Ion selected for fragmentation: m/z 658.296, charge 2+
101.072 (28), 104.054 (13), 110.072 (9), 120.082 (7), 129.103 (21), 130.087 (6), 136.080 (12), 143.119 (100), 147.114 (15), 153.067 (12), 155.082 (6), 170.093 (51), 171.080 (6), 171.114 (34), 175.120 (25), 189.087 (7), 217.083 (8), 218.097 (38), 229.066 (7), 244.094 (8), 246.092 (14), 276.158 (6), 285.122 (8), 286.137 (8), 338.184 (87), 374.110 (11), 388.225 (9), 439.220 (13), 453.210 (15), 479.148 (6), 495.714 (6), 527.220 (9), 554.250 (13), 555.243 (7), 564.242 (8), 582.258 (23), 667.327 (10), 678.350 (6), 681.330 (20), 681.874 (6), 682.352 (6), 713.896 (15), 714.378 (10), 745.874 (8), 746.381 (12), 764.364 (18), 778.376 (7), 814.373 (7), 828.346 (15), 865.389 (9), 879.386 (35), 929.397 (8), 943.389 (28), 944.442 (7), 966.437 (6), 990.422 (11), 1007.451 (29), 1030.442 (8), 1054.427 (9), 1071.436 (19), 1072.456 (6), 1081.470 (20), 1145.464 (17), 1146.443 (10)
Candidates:
#1 AVDTDM(ox)IDYEK | very high, 99%
Modifications: oxidation on M6 | Monoisotopic mass: 1314.5649 Da | From protein: Nucleoside diphosphate phosphatase ENTPD5 (ENTPD5, O75356) | Protein's organism: Homo sapiens
Identified fragments: a2 at 143.12, b2 at 171.11, y1-H2O at 129.10, y9-CH4SO at 1081.47, y9 at 1145.46, y1 at 147.11, y4 at 554.25, y3 at 439.22, M immonium at 104.05, y5 at 667.33, y9-H2O^2+ at 564.24, b3 at 286.14, y8 at 1030.44, y7 at 929.40, y6 at 814.37, y1-NH3 at 130.09, y2 at 276.16, int. DTDM(ox) at 479.15

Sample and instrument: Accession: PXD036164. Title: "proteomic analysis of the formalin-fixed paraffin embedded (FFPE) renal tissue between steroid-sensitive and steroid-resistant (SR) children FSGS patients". The specimen is from Homo sapiens. Peptides were produced with trypsin as the protease. MS instrument: Q Exactive HF | fragmentation: HCD.